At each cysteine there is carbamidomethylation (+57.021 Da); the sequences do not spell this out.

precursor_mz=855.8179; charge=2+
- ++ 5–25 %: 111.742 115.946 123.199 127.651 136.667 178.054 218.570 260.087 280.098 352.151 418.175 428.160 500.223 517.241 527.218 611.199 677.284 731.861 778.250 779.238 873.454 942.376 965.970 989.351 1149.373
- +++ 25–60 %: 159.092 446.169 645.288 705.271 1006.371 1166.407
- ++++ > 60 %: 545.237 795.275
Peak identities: Imm-W 159.092, b3 260.087, y2 280.098, a4 418.175, b4-18 428.160, b4 446.169, a5 517.241, b5-18 527.218, b5 545.237, y5 611.199, b6 705.271, y7-17 778.250, y7 795.275, y9-64 942.376, y9-17 989.351, y9 1006.371, y10-17 1149.373, y10 1166.407
Proposed peptide: SGDWVCPNPSCGNM[Oxidation]N (high, 99%)
Molecular formula: C67H99N21O26S3
Calculated mass: 1709.6232 Da
Precursor error: -1.2 ppm
Explained intensity: 76%
Protein: TATA-binding protein-associated factor 2N (TAF15, Q92804)
Residues: 355-369
Observed mass: 1709.621 Da
Termini: one end was not made by the enzyme

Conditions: The sample was taken from Homo sapiens. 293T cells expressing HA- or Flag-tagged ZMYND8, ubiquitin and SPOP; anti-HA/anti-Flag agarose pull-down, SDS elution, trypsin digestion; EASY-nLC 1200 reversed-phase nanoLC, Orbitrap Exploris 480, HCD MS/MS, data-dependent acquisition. Protease: trypsin. Processing: isotope clusters collapsed and converted to charge 1; other peaks left as measured.